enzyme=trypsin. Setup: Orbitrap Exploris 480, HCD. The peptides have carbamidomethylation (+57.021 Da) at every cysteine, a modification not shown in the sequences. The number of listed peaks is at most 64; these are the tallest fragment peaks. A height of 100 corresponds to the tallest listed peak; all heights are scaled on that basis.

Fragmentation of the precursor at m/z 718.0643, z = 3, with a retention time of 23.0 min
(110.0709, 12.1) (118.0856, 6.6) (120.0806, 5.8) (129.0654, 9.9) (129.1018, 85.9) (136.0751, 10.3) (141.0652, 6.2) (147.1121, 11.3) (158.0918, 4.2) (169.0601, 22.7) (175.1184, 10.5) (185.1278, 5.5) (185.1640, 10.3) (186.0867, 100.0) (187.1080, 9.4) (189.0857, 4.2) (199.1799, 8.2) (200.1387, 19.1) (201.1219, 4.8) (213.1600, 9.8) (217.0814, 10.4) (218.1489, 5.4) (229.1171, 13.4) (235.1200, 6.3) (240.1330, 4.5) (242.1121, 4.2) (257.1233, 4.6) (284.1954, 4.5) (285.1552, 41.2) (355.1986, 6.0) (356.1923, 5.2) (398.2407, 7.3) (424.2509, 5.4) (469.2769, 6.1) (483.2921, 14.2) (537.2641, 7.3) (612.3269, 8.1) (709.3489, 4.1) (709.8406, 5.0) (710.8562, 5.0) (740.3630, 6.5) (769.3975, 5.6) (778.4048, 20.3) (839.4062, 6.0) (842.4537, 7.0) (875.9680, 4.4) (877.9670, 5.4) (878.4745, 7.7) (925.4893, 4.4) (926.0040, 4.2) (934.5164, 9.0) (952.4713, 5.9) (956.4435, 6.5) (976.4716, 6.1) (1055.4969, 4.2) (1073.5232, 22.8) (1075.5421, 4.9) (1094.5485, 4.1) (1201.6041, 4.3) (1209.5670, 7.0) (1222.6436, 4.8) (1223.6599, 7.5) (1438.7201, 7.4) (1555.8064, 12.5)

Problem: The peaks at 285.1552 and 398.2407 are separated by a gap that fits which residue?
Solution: That is a gap of 113.0855, so it matches leucine or isoleucine (L/I) (residue mass 113.0841).

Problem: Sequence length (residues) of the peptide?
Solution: It contains 20 residues.

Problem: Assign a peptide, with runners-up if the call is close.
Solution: GQVLAKPGSIKPHTKFESEV
Posterior probability: 99%

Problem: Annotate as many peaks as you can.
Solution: y1 118.0856 | y7 839.4062 | y8 976.4716 | y9 1073.5232 | y9(2+) 537.2641 | y10 1201.6041 | y14 1555.8064 | y14(2+) 778.4048 | y15(2+) 842.4537 | y16(2+) 877.9670 | y17(2+) 934.5164 | b2 186.0867 | b3 285.1552 | b4 398.2407 | b5 469.2769 | y2-H2O 229.1171 | y14-H2O(2+) 769.3975 | y17-NH3(2+) 926.0040 | b2-NH3 169.0601 | a2 158.0918 | int LA 185.1278 | int VL-CO 185.1640 | int ES-CO 189.0857 | int AK 200.1387 | int SI 201.1219 | int VL 213.1600 | int ES 217.0814 | int PH 235.1200 | int PGS 242.1121 | int VLA 284.1954 | int PGSI 355.1986 | int PGSIK 483.2921 | immonium H 110.0709 | immonium F 120.0806 | y16(2+) iso1 878.4745